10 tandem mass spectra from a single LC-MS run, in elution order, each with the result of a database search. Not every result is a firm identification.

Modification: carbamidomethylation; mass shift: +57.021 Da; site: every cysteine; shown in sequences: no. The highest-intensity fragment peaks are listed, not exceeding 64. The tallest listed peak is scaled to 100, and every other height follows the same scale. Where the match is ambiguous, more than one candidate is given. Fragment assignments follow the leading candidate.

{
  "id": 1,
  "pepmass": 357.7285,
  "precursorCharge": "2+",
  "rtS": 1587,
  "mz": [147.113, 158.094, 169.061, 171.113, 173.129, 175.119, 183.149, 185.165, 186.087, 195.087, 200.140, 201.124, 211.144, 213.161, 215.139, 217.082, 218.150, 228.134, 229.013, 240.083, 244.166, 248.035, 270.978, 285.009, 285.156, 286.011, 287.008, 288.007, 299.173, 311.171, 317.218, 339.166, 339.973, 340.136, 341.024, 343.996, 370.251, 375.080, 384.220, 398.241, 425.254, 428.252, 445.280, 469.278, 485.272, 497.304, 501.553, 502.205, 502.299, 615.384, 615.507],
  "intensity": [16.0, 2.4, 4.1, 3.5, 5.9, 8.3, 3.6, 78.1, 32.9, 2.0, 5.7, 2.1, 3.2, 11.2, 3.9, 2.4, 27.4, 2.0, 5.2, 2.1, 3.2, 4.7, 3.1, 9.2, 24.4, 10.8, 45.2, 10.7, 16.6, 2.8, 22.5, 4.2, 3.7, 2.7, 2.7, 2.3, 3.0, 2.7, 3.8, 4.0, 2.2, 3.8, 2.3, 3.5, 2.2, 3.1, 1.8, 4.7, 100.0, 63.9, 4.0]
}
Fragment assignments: y1 (147.113) | y2 (218.150) | y3 (317.218) | y4 (445.280) | y5 (502.299) | y6 (615.384) | b2 (213.161) | b4 (398.241) | b5 (497.304) | y2-H2O (200.140) | y2-NH3 (201.124) | y4-NH3 (428.252) | y5-NH3 (485.272) | a2 (185.165) | internal-GQ-CO (158.094) | internal-LG (171.113) | internal-GQ (186.087) | internal-QV (228.134) | internal-GQV (285.156) | internal-LGQ (299.173)
Possible peptides:
1) VLGQVAK (prob. 99%)
Elemental formula: C32H59N9O9
Calculated monoisotopic mass: 713.4436 Da
Measured neutral mass: 713.442 Da

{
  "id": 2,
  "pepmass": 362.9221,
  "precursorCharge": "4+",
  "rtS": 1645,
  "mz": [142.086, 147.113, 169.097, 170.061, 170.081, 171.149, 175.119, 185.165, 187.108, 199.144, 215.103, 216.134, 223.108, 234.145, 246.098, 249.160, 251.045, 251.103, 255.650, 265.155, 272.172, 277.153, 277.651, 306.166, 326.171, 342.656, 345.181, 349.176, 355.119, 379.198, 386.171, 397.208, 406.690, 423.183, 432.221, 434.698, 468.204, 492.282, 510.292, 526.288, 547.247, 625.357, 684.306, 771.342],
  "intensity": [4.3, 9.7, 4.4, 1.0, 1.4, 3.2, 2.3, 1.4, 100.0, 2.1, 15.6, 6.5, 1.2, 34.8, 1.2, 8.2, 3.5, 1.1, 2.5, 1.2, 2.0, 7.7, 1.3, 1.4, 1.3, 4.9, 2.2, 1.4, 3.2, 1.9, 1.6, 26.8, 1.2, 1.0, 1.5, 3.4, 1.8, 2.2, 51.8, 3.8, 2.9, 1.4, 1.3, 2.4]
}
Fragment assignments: y1 (175.119) | y4 (432.221) | y5 (547.247) | y6 (684.306) | y6(2+) (342.656) | y7 (771.342) | y7(2+) (386.171) | y8(2+) (434.698) | b3 (355.119) | b4 (468.204)
Possible peptides:
1) GCHILPSHDEGAR (prob. 90%)
Elemental formula: C59H93N21O20S
Calculated monoisotopic mass: 1447.6626 Da
Measured neutral mass: 1447.659 Da

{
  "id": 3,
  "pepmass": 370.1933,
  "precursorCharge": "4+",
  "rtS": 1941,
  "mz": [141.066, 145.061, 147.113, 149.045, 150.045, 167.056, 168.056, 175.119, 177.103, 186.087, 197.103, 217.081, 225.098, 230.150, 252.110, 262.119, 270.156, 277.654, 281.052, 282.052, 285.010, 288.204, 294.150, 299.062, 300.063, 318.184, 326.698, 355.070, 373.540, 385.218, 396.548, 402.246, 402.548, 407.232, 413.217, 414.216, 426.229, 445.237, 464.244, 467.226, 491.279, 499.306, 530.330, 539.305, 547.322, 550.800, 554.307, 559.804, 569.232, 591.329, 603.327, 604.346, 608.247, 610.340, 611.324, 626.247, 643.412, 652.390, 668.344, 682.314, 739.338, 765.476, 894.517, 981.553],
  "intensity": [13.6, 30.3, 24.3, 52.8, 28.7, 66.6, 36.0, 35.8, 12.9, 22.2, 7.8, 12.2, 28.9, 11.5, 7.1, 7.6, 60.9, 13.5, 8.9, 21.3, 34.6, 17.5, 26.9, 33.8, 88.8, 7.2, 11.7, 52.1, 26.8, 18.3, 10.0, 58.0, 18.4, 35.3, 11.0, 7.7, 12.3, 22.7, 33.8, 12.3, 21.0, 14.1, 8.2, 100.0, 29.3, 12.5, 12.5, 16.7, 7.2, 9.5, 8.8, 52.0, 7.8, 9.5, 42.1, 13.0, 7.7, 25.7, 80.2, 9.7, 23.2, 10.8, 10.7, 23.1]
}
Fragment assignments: y1 (175.119) | y2 (288.204) | y3 (402.246) | y4 (539.305) | y4(2+) (270.156) | y5 (652.390) | y5(2+) (326.698) | y6 (765.476) | y7 (894.517) | y8 (981.553) | y8(2+) (491.279) | y9(2+) (559.804) | y9(3+) (373.540) | y10(2+) (603.327) | y10(3+) (402.548) | y11(3+) (426.229) | y12(3+) (445.237) | y13(3+) (464.244) | b2 (145.061) | y3-NH3 (385.218) | y5-NH3(2+) (318.184) | y9-H2O(2+) (550.800) | internal-GGA (186.087) | internal-HSEL (467.226)
Possible peptides:
1) SGGASHSELIHNLR (prob. 99%)
Elemental formula: C61H100N22O21
Calculated monoisotopic mass: 1476.7433 Da
Measured neutral mass: 1476.744 Da

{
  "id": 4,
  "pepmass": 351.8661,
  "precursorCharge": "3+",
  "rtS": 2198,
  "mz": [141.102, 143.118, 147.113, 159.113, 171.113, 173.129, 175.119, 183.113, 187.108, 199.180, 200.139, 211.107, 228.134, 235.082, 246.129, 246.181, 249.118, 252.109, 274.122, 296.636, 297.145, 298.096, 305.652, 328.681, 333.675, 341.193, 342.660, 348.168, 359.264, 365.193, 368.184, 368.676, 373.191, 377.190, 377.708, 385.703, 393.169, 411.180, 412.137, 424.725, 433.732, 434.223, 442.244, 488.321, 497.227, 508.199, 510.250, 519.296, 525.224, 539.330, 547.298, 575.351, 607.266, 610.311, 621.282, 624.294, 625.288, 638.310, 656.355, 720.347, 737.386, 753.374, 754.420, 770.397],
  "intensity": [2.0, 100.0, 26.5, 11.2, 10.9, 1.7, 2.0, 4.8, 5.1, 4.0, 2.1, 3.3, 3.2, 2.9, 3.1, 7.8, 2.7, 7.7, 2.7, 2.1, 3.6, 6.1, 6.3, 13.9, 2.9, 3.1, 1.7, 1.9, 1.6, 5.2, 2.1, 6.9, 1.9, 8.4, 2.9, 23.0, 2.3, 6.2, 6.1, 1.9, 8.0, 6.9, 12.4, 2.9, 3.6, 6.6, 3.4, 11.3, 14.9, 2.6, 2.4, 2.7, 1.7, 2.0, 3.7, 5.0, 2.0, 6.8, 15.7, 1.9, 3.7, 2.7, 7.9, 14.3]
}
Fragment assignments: y1 (147.113) | y2 (246.181) | y3 (359.264) | y4 (519.296) | y5 (656.355) | y5(2+) (328.681) | y6 (770.397) | y6(2+) (385.703) | y7(2+) (442.244) | b2 (171.113) | b6(2+) (348.168) | y6-NH3 (753.374) | y6-NH3(2+) (377.190) | y7-NH3(2+) (433.732) | a2 (143.118) | internal-IN-CO (200.139) | internal-IN (228.134) | internal-CI-CO (246.129) | internal-NH (252.109) | internal-CI (274.122) | internal-HC (298.096) | internal-INH (365.193) | internal-CIV (373.191) | internal-HCI (411.180) | internal-NHC (412.137) | internal-HCIV (510.250) | internal-INHC (525.224)
Possible peptides:
1) GLINHCIVK (prob. 99%)
Elemental formula: C46H80N14O12S
Calculated monoisotopic mass: 1052.5801 Da
Measured neutral mass: 1052.576 Da

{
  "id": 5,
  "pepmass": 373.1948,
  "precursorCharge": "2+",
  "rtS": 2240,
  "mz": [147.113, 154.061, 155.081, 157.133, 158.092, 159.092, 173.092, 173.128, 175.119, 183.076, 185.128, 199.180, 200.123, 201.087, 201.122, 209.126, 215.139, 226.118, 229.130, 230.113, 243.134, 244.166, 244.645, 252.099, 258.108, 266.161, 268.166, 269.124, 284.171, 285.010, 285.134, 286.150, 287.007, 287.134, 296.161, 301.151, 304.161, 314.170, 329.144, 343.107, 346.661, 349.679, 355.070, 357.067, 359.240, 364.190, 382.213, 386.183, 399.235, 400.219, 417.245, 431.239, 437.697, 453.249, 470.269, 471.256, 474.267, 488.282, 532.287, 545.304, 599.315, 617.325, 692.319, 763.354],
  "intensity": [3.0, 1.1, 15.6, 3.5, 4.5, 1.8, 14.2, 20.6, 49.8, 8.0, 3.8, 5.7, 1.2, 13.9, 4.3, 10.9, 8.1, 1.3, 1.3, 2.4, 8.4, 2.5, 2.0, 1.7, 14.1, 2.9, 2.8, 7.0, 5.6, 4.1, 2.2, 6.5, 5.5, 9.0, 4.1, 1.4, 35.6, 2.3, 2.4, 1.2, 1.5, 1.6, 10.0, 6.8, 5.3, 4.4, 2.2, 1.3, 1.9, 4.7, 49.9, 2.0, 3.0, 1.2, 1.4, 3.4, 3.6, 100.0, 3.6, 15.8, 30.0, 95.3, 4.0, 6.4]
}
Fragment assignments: y1 (175.119) | y2 (304.161) | y3 (417.245) | y4 (488.282) | y4(2+) (244.645) | y5 (545.304) | b2 (201.087) | b3 (258.108) | b4 (329.144) | y1-NH3 (158.092) | y2-H2O (286.150) | y2-NH3 (287.134) | y3-H2O (399.235) | y3-NH3 (400.219) | y4-H2O (470.269) | y4-NH3 (471.256) | y6-NH3 (599.315) | b2-H2O (183.076) | a2 (173.092) | a3 (230.113) | a4 (301.151) | precursor-H2O(2+) (364.190) | internal-AL-CO (157.133) | internal-AL (185.128) | internal-LE-CO (215.139) | internal-LE (243.134) | internal-ALE-H2O (296.161) | internal-ALE (314.170)
Possible peptides:
1) EAGALER (prob. 45%)
2) EAGAIER (prob. 45%)
Measured neutral mass: 744.375 Da
Looks chimeric with: LLEACTFHK [z=3] - y1 (147.113) | y2 (284.171) | y3 (431.239) | y4 (532.287) | y5 (692.319) | y6 (763.354)

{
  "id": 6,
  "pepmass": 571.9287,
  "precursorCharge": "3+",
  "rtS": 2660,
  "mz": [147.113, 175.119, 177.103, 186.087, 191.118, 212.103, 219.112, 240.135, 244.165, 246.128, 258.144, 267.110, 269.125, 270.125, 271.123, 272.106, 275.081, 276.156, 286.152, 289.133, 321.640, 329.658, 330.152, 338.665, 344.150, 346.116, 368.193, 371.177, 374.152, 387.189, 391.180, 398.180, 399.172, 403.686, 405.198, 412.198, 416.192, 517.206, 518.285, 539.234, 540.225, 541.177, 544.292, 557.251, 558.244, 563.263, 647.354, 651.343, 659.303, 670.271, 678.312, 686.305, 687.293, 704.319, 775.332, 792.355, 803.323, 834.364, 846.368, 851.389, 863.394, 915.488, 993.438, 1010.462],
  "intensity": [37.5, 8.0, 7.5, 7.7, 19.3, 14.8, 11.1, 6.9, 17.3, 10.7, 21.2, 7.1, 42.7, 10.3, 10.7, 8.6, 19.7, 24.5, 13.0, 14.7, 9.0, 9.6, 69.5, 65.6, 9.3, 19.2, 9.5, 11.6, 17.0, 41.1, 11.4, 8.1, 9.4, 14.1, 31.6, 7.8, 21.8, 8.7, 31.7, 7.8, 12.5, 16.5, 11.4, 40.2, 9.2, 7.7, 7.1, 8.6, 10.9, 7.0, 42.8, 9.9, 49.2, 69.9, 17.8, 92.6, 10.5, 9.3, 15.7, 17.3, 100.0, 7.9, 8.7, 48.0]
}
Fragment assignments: y1 (147.113) | y2 (276.156) | y3 (405.198) | y4 (518.285) | y5 (678.312) | y6 (792.355) | y7 (863.394) | y8 (1010.462) | b2 (289.133) | b5 (557.251) | b6 (704.319) | b7 (851.389) | y2-H2O (258.144) | y3-H2O (387.189) | y6-NH3 (775.332) | y7-NH3 (846.368) | y8-NH3 (993.438) | b2-H2O (271.123) | b2-NH3 (272.106) | b5-NH3 (540.225) | b5-H2O(2+) (270.125) | b6-H2O (686.305) | b6-NH3 (687.293) | b6-NH3(2+) (344.150) | b7-NH3 (834.364) | internal-AN (186.087) | internal-FA-CO (191.118) | internal-PN (212.103) | internal-FA (219.112) | internal-PNG (269.125) | internal-NC (275.081) | internal-ANC (346.116) | internal-PNGF (416.192) | internal-NCIE (517.206) | internal-PNGFF (563.263)
Possible peptides:
1) CKPNGFFANCIEEK (prob. 99%)
Elemental formula: C74H112N20O23S2
Calculated monoisotopic mass: 1712.7651 Da
Measured neutral mass: 1712.764 Da

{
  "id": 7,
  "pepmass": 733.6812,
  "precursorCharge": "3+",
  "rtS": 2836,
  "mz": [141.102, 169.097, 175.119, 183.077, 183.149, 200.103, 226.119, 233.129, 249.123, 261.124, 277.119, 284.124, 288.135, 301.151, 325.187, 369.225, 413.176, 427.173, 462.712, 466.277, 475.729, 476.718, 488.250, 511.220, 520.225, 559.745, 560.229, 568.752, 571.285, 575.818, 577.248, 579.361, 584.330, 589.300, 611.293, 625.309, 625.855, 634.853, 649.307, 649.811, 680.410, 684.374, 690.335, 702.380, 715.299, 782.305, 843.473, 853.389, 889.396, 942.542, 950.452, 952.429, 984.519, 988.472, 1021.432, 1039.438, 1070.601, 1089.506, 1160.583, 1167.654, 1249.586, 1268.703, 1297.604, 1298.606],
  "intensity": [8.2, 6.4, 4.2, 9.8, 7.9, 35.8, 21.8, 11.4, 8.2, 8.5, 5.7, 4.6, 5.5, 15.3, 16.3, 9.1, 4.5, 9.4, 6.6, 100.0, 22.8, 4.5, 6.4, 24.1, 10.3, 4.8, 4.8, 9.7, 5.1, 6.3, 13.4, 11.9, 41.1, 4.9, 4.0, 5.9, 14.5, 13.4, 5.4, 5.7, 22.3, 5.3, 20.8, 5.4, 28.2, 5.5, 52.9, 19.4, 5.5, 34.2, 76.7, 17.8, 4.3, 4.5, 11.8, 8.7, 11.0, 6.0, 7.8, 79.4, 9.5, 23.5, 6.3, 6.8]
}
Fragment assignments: y1 (175.119) | y4 (577.248) | y5 (690.335) | y6 (853.389) | y7 (950.452) | y7(2+) (475.729) | y9 (1160.583) | b2 (277.119) | b6 (782.305) | b7(2+) (427.173) | b9 (1039.438) | b9(2+) (520.225) | b10(2+) (568.752) | b11 (1249.586) | y4-NH3 (560.229) | b9-H2O (1021.432) | b9-H2O(2+) (511.220) | b10-H2O(2+) (559.745) | a2 (249.123)
Possible peptides:
1) FEACHHAVSPLPYLQNCR (prob. 99%)
Elemental formula: C96H143N29O27S2
Calculated monoisotopic mass: 2198.0150 Da
Measured neutral mass: 2198.022 Da
Looks chimeric with: AQTPQVYTIPPPR [z=2] - b2 (200.103) | b3 (301.151) | y3 (369.225) | y4 (466.277) | y5 (579.361) | y6 (680.410) | y7 (843.473) | y8 (942.542) | y9 (1070.601) | y10 (1167.654) | y11 (1268.703)

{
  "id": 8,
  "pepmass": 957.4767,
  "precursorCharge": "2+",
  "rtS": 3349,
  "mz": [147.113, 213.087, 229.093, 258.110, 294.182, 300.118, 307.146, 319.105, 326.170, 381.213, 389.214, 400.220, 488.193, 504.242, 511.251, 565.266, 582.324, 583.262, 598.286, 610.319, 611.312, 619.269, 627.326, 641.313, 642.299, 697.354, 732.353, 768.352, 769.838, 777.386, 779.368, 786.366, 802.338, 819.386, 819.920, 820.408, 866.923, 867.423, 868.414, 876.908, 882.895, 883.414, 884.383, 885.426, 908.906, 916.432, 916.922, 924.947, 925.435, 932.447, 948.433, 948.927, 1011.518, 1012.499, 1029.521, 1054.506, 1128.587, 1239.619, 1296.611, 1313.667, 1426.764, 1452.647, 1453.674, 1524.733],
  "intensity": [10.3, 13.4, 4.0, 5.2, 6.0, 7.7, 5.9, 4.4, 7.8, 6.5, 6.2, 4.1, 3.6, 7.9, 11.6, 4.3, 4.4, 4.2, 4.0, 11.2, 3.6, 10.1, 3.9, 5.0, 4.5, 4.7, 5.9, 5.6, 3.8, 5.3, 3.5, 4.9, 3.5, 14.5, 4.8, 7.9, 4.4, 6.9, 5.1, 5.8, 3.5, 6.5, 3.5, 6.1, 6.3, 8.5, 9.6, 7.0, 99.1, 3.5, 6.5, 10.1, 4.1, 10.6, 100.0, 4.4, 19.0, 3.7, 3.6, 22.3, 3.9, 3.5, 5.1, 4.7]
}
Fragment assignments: y1 (147.113) | y3 (389.214) | y4 (504.242) | y5 (619.269) | y6 (732.353) | y7 (819.386) | y9 (1029.521) | y10 (1128.587) | y12 (1313.667) | y13 (1426.764) | y15(2+) (819.920) | b5 (488.193) | b8 (786.366) | b9 (885.426) | y9-H2O (1011.518) | y9-NH3 (1012.499) | y11-NH3 (1239.619) | b3-H2O (258.110) | b8-H2O (768.352) | b9-H2O (867.423) | b9-NH3 (868.414) | internal-PD (213.087) | internal-SPD (300.118) | internal-PDL (326.170) | internal-PDLGQ (511.251) | internal-PDLGQV (610.319) | internal-PLSLDD (641.313)
Possible peptides:
1) TSSPDLGQVPLSLDDNQK (prob. 99%)
Elemental formula: C80H132N22O32
Calculated monoisotopic mass: 1912.9378 Da
Measured neutral mass: 1912.939 Da

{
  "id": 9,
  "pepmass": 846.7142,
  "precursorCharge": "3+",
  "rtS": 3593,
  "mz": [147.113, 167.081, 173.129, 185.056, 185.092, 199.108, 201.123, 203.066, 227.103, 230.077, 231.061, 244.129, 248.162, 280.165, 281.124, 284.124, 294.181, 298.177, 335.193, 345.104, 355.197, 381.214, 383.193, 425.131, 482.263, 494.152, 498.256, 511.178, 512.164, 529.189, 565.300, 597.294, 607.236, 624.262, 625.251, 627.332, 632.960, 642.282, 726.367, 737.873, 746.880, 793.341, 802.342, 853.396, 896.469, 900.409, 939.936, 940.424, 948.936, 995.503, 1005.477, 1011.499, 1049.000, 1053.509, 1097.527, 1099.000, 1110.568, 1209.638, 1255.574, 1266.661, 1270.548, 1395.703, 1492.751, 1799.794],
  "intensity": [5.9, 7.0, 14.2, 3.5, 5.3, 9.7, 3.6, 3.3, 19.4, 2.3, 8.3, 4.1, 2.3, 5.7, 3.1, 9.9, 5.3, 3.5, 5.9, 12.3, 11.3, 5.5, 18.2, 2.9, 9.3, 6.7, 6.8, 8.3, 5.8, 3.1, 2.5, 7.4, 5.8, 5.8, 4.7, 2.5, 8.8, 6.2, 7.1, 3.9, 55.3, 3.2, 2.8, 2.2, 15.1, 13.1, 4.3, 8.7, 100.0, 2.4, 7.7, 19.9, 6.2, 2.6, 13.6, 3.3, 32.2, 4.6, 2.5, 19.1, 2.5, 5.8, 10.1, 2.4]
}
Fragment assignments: y1 (147.113) | y2 (294.181) | y3 (381.214) | y4 (482.263) | y11 (1270.548) | y15 (1799.794) | y15(2+) (900.409) | y17(2+) (1005.477) | y18(2+) (1049.000) | y19(2+) (1097.527) | b2 (231.061) | b3 (345.104) | b5 (529.189) | b6 (642.282) | b17(2+) (948.936) | b4-NH3 (425.131) | b5-H2O (511.178) | b5-NH3 (512.164) | b6-H2O (624.262) | b6-NH3 (625.251) | b17-NH3(2+) (940.424) | a2 (203.066) | internal-PS-H2O (167.081) | internal-PS (185.092) | internal-PE-CO (199.108) | internal-PE (227.103) | internal-DN (230.077)
Possible peptides:
1) DDNPSLPPFERPEAEAMCTSFK (prob. 99%)
Elemental formula: C109H164N28O38S2
Calculated monoisotopic mass: 2537.1203 Da
Measured neutral mass: 2537.121 Da
Looks chimeric with: SLPEGVVDGIEVYSTK [z=2] - b2 (201.123) | y2 (248.162) | b3 (298.177) | y3 (335.193) | y4 (498.256) | y6 (726.367) | y8 (896.469) | y9 (1011.499) | y10 (1110.568) | y11 (1209.638) | y12 (1266.661) | y13 (1395.703) | y14 (1492.751)

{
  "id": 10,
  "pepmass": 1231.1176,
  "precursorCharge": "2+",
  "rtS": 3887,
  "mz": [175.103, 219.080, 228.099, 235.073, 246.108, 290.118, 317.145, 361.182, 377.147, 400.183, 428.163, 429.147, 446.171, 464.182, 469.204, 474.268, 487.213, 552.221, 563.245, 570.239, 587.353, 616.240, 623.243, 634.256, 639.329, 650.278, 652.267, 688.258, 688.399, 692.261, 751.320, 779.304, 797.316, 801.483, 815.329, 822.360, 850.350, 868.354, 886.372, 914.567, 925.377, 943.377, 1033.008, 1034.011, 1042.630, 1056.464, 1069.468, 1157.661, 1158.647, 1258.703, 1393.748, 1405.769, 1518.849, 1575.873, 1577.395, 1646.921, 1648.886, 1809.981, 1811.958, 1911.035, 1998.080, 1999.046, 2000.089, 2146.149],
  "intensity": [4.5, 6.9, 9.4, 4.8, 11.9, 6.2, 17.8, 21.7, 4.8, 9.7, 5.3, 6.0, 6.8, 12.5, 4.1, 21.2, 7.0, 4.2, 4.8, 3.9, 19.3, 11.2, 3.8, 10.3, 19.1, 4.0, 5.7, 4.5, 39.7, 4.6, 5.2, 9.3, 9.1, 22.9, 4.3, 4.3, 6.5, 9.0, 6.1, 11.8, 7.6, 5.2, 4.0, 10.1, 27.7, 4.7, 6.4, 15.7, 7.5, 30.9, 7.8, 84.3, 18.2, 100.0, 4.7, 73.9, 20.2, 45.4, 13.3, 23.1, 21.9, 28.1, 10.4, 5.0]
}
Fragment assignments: y3 (361.182) | y4 (474.268) | y5 (587.353) | y6 (688.399) | y7 (801.483) | y8 (914.567) | y9 (1042.630) | y10 (1157.661) | y11 (1258.703) | y12 (1405.769) | y13 (1518.849) | y14 (1575.873) | y15 (1646.921) | y16 (1809.981) | y17 (1911.035) | y18 (1998.080) | b3 (246.108) | b4 (317.145) | b5 (464.182) | b7 (652.267) | b8 (815.329) | b9 (886.372) | b10 (943.377) | b11 (1056.464) | b3-H2O (228.099) | b5-CH4SO (400.183) | b5-H2O (446.171) | b6-CH4SO (487.213) | b7-H2O (634.256) | b8-H2O (797.316) | b9-CH4SO (822.360) | b9-H2O (868.354) | b10-H2O (925.377) | internal-AM(+15.99) (219.080) | internal-M(+15.99)S (235.073) | internal-AAM(+15.99) (290.118) | internal-SAAM(+15.99) (377.147)
Possible peptides:
1) SSAAM(+15.99)STYAGIFTDQLLTLLRGE (prob. 99%)
Elemental formula: C107H173N27O37S
Calculated monoisotopic mass: 2460.2206 Da
Measured neutral mass: 2460.221 Da

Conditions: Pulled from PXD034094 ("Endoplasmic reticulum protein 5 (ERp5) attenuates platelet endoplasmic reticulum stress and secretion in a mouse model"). Organism: Mus musculus. Experimental condition: genotype: wild type; material: platelet releasate; treatment: thrombin 0.5 U/ml; time: 5 min; sex: male. The enzyme used for digestion was trypsin. The mass spectrometer used was Q Exactive HF, with HCD as the fragmentation method.